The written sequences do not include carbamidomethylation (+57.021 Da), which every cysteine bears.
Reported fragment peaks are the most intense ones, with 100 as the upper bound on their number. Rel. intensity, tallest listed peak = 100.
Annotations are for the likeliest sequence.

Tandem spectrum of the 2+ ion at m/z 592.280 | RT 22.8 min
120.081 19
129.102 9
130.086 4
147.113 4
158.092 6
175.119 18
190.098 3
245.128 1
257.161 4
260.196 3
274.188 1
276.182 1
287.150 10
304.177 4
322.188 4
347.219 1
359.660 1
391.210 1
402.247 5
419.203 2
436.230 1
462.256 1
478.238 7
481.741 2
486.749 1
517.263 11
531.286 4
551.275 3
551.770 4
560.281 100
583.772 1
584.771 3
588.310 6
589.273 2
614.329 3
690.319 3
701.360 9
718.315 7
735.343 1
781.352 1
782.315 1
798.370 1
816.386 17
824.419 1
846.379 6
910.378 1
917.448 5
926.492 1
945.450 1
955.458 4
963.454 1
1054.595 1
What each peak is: 175.119 = y1+ +R; 274.188 = y2+ +V; 402.247 = y3+ +Q; 531.286 = y4+ +E; 304.177 = b2+ +FR; 419.203 = b3+ +D; 782.315 = b6+ +SM[Oxidation]E; 910.378 = b7+ +Q; 158.092 = y1-NH3+; 257.161 = y2-NH3+; 614.329 = y5-CH4SO+; 701.360 = y6-CH4SO+; 816.386 = y7-CH4SO+; 287.150 = b2-NH3+; 589.273 = b5-CH4SO+; 718.315 = b6-CH4SO+; 846.379 = b7-CH4SO+; 945.450 = b8-CH4SO+; 276.182 = a2+; 391.210 = a3+; 560.281 = prec-CH4SO++; 583.772 = prec-NH3++; 120.081 = F immonium
ID: FRDSM[Oxidation]EQVR
Confidence in the match: confident
Molecular formula: C48H78N16O17S; Theoretical neutral mass: 1182.5452 Da; Backbone bonds with an ion: 6 of 8; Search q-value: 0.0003; From protein: Glycine--tRNA ligase (glyQS, Q73RR5); Position in protein: 422-430; Species: Treponema denticola; Observed mass: 1182.545 Da; Order taken from the database: F1-R2, S4-M5

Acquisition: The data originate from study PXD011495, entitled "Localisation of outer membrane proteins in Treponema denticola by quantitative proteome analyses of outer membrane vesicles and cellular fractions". This one is from Treponema denticola ATCC 35405. Sample details: strain: ATCC 35405. The digest was prepared with trypsin. Tandem mass spectra were obtained on Q Exactive by means of HCD fragmentation.